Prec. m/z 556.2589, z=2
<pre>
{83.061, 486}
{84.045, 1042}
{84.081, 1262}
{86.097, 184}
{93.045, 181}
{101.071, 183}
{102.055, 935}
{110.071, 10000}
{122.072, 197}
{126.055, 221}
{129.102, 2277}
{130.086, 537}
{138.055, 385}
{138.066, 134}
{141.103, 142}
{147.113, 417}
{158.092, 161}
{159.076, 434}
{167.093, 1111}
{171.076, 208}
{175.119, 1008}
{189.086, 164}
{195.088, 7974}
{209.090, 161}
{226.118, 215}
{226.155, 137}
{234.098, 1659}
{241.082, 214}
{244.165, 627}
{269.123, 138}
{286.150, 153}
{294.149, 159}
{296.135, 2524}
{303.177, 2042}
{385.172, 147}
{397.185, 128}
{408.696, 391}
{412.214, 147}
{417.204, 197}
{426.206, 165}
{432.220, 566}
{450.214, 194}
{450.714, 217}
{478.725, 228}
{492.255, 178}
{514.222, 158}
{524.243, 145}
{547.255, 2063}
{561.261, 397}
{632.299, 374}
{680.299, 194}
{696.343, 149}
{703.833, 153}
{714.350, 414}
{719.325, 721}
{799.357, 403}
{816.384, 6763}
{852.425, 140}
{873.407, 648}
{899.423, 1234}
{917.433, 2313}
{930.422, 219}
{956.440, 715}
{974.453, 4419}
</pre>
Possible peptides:
#1 HGTPSAEEQR [0.99]
Modified residues: none; Elemental formula: C44H70N16O18; Mass error: -1.9 ppm; Matched intensity: 79%; Cleavages seen: 9 of 9; Protein match: SRPR (MEDL_50233, A0A8S3TVZ5); Protein positions: 268-277; Neutral mass: 1110.503 Da; Stretches of unproven order: none
Identified fragments: 175.119 (y1 +R) | 303.177 (y2 +Q) | 432.220 (y3 +E) | 561.261 (y4 +E) | 632.299 (y5 +A) | 719.325 (y6 +S) | 816.384 (y7 +P) | 408.696 (y7^2) | 917.433 (y8 +T) | 974.453 (y9 +G) | 195.088 (b2 +HG) | 296.135 (b3 +T) | 680.299 (b7) | 158.092 (y1-17) | 286.150 (y2-17) | 799.357 (y7-17) | 899.423 (y8-18) | 450.214 (y8-18^2) | 956.440 (y9-18) | 478.725 (y9-18^2) | 167.093 (a2) | 547.255 (precursor-18^2) | 159.076 (int. GT) | 385.172 (int. PSAE) | 84.045 (imm(E-18)) | 101.071 (imm(Q)) | 102.055 (imm(E)) | 110.071 (imm(H)) | 450.714 (y8-18^2 iso1)

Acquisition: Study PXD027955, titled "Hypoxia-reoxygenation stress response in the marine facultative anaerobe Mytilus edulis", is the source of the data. organism=Mytilus edulis. Sample conditions: material: digestive gland mitochondria; extract: phosphoprotein enrichment; treatment: hypoxia-reoxygenation (10 min anoxia, 15 min reoxygenation). The peptides result from digestion with trypsin. Run on Q Exactive.